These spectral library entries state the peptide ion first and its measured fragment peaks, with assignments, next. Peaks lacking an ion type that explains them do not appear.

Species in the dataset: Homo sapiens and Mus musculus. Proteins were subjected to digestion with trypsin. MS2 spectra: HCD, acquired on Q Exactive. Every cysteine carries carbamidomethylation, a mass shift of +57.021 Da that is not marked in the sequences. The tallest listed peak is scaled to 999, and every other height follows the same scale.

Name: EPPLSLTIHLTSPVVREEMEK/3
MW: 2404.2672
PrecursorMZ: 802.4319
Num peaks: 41
102.055 172 a1
110.071 275 Imm-H
129.102 405 y1-H2O
130.086 271 y1-NH3
147.113 584 y1
173.129 235 int LS-CO
183.149 889 int PL-CO
187.144 196 int LT-CO
197.128 185 int PV
199.108 649 a2
201.124 280 int LS
209.092 999 b2-H2O
211.144 280 int PL
215.140 180 int LT
227.103 276 b2
251.150 194 int IH
258.147 154 y2-H2O
280.166 338 int PLS-H2O
298.176 339 int PLS
306.145 610 b3-H2O
352.198 159 int TIH
419.230 144 b4-H2O
506.262 233 b5-H2O
558.789 177 y9^2+
709.376 140 y12^2+
727.069 314 y19^3+
727.400 463 y19^3+ isotope
759.417 363 y20^3+
777.904 446 y13^2+
796.426 481 precursor-H2O^3+
834.444 195 y14^2+
884.966 432 y15^2+
941.507 323 y16^2+
985.026 585 y17^2+
1041.569 189 y18^2+
1090.094 820 y19^2+
1116.571 299 y9
1203.603 199 y10
1304.657 407 y11
1417.743 165 y12
1554.788 174 y13
Reliability: secure, 99%

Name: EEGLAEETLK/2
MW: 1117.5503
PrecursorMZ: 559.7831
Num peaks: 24
102.055 147 a1
129.102 165 y1-H2O
130.086 135 y1-NH3
143.118 249 int GL-CO
147.113 233 y1
171.112 109 int GL
201.087 174 int AE
231.097 350 a2
241.082 325 b2-H2O
242.150 74 int GLA
259.094 155 b2
260.197 150 y2
298.103 181 b3-H2O
316.114 80 b3
330.130 68 int AEE
361.244 194 y3
411.186 138 b4-H2O
431.177 102 int AEET
472.276 59 y4-H2O
490.288 158 y4
550.782 124 precursor-H2O^2+
619.330 337 y5
690.366 999 y6
860.474 382 y8
Reliability: secure, 99%

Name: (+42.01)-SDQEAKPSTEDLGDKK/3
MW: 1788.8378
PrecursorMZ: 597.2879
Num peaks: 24
102.055 146 a1
129.102 999 y1-H2O
130.050 138 b1
130.087 119 y1-NH3
147.113 258 y1
227.066 418 b2-H2O
245.074 91 b2
275.208 446 y2
313.185 263 int KPS
356.109 76 b3-NH3
373.135 184 b3
447.257 196 y4
502.175 131 b4
530.208 81 int PSTED
545.275 334 y10^2+
560.340 201 y5
609.325 74 y11^2+
644.840 97 y12^2+
675.371 170 y6
700.358 202 y13-H2O^2+
709.363 124 y13^2+
764.881 145 y14-NH3^2+
804.410 76 y7
1089.542 390 y10
Reliability: secure, 99%

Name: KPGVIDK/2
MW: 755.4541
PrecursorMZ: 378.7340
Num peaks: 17
101.107 70 a1
129.102 946 y1-H2O
130.086 595 y1-NH3
147.113 999 y1
183.113 138 b4-NH3^2+
226.155 112 b2
254.150 426 int PGV
262.139 217 y2
266.160 75 y5^2+
314.687 231 y6^2+
367.234 131 int PGVI
370.223 119 precursor-NH3^2+
375.224 184 y3
482.261 202 int PGVID
531.315 149 y5
610.358 112 b6
628.367 607 y6
Reliability: secure, 98%

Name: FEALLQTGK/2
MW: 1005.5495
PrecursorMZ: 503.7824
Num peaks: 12
102.055 88 Imm-E
120.081 999 Imm-F
129.102 338 y1-H2O
130.086 135 y1-NH3
147.113 311 y1
249.123 484 a2
277.119 238 b2
305.182 176 y3
348.156 101 b3
433.241 83 y4
546.327 125 y5
730.449 274 y7
Reliability: secure, 99%